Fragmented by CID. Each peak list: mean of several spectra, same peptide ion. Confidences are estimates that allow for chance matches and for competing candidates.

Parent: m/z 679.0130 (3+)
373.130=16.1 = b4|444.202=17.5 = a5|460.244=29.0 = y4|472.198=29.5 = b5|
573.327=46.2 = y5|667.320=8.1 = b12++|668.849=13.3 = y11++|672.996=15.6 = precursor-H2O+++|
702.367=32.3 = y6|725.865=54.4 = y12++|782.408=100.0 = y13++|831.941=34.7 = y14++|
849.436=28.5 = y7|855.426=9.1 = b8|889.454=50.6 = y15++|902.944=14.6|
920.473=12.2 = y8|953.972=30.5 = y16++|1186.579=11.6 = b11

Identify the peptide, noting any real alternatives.
GAEDVLNRPYAFELSTPR
Match confidence: firm
Alternatives: -

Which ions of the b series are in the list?
b4, b5, b8, b11 and b12.

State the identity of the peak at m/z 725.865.
Assignment for m/z 725.865: y12++, i.e. the last 12 residues (NRPYAFELSTPR), charge 2+.